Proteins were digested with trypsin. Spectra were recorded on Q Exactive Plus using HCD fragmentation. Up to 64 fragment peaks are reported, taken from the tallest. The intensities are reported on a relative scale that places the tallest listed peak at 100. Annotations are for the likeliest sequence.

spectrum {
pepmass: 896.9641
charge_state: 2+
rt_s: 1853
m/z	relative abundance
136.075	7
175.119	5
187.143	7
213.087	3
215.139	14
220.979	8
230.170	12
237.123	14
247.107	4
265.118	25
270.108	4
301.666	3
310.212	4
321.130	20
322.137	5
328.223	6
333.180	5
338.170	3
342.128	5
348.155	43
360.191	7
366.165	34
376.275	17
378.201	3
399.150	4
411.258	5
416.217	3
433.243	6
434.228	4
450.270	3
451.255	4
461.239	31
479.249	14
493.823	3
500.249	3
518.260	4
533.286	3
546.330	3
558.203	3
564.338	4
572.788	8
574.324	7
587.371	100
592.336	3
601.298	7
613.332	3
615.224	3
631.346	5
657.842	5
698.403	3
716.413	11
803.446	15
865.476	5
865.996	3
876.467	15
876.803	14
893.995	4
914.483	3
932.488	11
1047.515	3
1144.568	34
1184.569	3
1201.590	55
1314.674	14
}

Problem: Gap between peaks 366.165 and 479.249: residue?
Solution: The gap equals 113.084 and corresponds to leucine or isoleucine (L/I), which has a residue mass of 113.084.

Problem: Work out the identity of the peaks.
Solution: 587.371 -> y_3, 1201.590 -> y_9, 348.155 -> b_3-H2O, 1144.568 -> y_8, 366.165 -> b_3, 461.239 -> b_4-H2O, 265.118 -> b_2, 376.275 -> y_1, 803.446 -> y_5, 237.123 -> a_2, 479.249 -> b_4, 215.139 -> int. TL, 1314.674 -> y_10, 230.170 -> cleaved tag, 716.413 -> y_4, 932.488 -> y_6, 572.788 -> y_8^2, 187.143 -> int. TL-CO, 360.191 -> int. YTL-H2O, 601.298 -> y_9^2, 574.324 -> b_5-H2O, 136.075 -> Y immonium, 328.223 -> int. TLL, 631.346 -> b_6-H2O, 342.128 -> int. PDE, 657.842 -> y_10^2, 247.107 -> b_2-H2O, 451.255 -> a_4, 399.150 -> int. GPDE, 270.108 -> int. GPD, 564.338 -> a_5, 310.212 -> int. TLL-H2O, 914.483 -> y_6-H2O, 698.403 -> y_4-H2O, 592.336 -> b_5, 378.201 -> int. YTL, 213.087 -> int. PD, 338.170 -> a_3, 558.203 -> int. PDESE, 1184.569 -> y_9-NH3, 1047.515 -> y_7

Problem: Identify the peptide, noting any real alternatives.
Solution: TYTLLGPDESEPNK[TMT6plex] (99%)

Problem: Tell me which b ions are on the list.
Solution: b2, b3, b4 and b5.

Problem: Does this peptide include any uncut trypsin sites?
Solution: Zero.

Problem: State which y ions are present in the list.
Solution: y1, y3, y4, y5, y6, y7, y8, y9 and y10.